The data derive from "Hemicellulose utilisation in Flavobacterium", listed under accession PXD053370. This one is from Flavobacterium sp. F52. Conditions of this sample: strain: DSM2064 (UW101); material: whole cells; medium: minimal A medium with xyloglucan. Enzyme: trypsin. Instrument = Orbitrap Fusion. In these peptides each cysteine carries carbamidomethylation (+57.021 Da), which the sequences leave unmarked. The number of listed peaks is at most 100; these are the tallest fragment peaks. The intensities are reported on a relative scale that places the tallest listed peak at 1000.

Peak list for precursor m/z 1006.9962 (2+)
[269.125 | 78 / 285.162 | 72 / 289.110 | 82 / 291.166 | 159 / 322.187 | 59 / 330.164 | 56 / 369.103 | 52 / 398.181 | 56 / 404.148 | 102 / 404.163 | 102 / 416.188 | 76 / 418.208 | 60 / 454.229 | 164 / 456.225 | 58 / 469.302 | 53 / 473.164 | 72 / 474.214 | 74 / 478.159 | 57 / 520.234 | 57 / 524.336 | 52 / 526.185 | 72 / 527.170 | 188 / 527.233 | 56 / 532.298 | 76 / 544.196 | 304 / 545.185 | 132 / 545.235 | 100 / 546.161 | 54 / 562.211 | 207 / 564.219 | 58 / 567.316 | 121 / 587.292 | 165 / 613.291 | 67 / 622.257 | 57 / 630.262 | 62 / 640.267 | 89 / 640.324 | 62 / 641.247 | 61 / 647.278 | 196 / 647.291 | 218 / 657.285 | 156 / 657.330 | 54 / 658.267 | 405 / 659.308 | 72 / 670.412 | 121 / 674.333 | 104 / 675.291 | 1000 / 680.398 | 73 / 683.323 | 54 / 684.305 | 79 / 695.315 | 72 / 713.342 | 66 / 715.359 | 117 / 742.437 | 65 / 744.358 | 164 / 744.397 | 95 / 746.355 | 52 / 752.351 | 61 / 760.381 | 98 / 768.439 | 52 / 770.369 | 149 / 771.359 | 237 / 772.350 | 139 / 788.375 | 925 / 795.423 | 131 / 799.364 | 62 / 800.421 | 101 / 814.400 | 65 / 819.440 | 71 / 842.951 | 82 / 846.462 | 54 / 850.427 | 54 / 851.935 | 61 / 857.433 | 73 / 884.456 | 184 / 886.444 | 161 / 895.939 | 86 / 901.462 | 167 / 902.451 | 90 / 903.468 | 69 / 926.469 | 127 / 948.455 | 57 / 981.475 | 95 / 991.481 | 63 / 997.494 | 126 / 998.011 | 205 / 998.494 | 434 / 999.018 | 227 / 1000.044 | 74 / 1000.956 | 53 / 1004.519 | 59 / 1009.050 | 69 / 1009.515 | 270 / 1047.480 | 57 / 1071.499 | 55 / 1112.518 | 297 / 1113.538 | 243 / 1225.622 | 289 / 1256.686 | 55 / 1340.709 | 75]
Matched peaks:
ion	m/z
b7	675.291
b8	788.375
precursor-17^2	998.494
b7-17	658.267
b6-18	544.196
y10	1112.518
y11	1225.622
b8-17	771.359
b6	562.211
b9	901.462
y4	454.229
y3	291.166
b7-18	657.285
b8-18	770.369
b6-17	545.185
y7	795.423
y8	926.469
y9	997.494
y5	567.316
b4	404.148
a8	760.381
b3	289.110
y6	680.398
b5-18	473.164
Peptide call: NSSDSALIIDAMDLLYSGK - 99%
Chemical formula: C86H141N21O32S
Theoretical neutral mass: 2011.9772 Da
Explained intensity: 47%
Backbone bonds with an ion: 13 of 18
Order not fixed by the main ion series: N1-S3, S5-A6, S17-K19